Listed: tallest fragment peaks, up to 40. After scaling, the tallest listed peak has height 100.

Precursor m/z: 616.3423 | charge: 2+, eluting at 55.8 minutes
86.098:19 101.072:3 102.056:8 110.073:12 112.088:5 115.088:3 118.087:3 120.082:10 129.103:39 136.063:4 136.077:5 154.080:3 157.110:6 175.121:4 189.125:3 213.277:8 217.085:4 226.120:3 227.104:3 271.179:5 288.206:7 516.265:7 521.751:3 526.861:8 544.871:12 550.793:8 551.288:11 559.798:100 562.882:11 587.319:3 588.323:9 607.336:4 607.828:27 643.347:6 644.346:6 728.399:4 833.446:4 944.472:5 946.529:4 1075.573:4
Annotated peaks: y2+ +RL (288.21), y7+ (833.45), y8+ +L (946.53), y9+ +E (1075.57), b6+ (728.40), b8+ +SE (944.47), b9++ +R (550.79), y2-NH3+ (271.18), precursor-H2O++ (607.34), precursor-NH3++ (607.83), imm(L/I) (86.10), imm(E) (102.06), imm(R-NH3) (112.09), b9++ isotope (551.29)
Top hit: RELSEISERL (very strong, 99%)
PTMs: none | Chemical formula: C51H90N16O19 | Theoretical neutral mass: 1230.6568 Da | Precursor mass error: +10.7 ppm | Explained intensity: 29% | Backbone bonds with an ion: 6 of 9 | Organism: Homo sapiens | Residues whose order the peaks leave open: S4-I6, S7-E8

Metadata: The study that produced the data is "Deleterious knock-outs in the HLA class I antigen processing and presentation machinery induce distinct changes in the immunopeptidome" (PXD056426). Source organism: Homo sapiens. Sample details: strain: HAP1; material: cultured cells; extract: HLA class I immunopeptides (W6/32 immunoprecipitation). Digestion protocol: none (no protease). The measurements used Q Exactive HF as the mass spectrometer and HCD for fragmentation.